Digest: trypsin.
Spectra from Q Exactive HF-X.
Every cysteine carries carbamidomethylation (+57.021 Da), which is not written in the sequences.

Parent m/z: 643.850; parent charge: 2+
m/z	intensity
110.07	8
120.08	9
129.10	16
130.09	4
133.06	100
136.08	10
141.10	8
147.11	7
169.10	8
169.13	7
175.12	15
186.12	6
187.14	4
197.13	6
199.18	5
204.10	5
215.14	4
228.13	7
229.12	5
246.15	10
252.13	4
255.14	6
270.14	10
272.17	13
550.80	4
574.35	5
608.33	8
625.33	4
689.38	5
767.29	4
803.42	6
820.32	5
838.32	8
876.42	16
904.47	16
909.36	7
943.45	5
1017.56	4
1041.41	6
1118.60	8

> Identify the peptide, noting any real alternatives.
  APTITNDGVSIAK	0.99

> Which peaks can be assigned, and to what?
129.10: y1-H2O; 130.09: y1-NH3; 141.10: a2; 147.11: y1; 169.10: b2; 252.13: b3-H2O; 270.14: b3; 550.80: y11-H2O^2; 574.35: y6; 608.33: y12^2; 689.38: y7; 803.42: y8; 904.47: y9; 1017.56: y10; 1118.60: y11

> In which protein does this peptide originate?
Chaperonin GroEL 2 (groEL2, P9WPE7, Mycobacterium tuberculosis), residues 45 to 57.

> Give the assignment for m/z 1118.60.
That's y11 at m/z 1118.60, in other words the last 11 residues (TITNDGVSIAK), charge 1+.